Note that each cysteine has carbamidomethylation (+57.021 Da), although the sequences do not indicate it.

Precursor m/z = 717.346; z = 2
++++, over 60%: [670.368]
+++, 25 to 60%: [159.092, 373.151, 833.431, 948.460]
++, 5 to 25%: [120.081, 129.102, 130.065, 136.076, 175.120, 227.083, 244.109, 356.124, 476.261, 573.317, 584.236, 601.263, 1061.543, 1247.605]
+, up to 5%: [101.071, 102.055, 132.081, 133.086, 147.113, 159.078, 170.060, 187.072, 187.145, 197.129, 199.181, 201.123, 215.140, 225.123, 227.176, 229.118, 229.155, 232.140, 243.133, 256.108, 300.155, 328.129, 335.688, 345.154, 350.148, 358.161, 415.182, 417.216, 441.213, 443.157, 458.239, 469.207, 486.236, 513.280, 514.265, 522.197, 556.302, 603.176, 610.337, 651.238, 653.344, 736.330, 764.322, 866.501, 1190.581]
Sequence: WGEIDYPPPFGR
Estimated confidence: firm
Elemental formula: C69H92N16O18; Explained intensity: 78%; Cleavages seen: 10 of 11; Precursor neutral mass: 1432.677 Da
Marked peaks: 670.368 = y6 | 833.431 = y7 | 948.460 = y8 | 159.092 = imm W | 373.151 = b3 | 573.317 = y5 | 1061.543 = y9 | 244.109 = b2 | 1247.605 = y11 | 136.076 = imm Y | 120.081 = imm F | 476.261 = y4 | 175.120 = y1 | 601.263 = b5 | 335.688 = y6++ | 653.344 = y6-NH3 | 1190.581 = y10 | 215.140 = internal-EI-CO | 187.072 = internal-GE | 102.055 = imm E | 458.239 = a4 | 415.182 = internal-GEID | 345.154 = a3 | 486.236 = b4 | 232.140 = y2 | 764.322 = b6 | 736.330 = a6 | 229.118 = internal-ID | 300.155 = internal-GEI | 358.161 = internal-EID | 201.123 = internal-ID-CO | 159.078 = internal-GE-CO | 243.133 = internal-EI | 417.216 = y7++ | 225.123 = internal-EI-H2O

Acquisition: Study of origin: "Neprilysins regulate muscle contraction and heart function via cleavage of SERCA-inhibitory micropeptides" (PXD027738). Taxon: Drosophila melanogaster. Conditions of this sample: material: third instar larvae; genotype: mef2-Gal4 > UAS-Nep4A::roGFP (muscle overexpression of GFP-tagged Nep4); treatment: bait: Nep4A::roGFP; extract: anti-GFP pull-down, on-bead tryptic digest. Digest: trypsin. Mass spectrometer used: Q Exactive.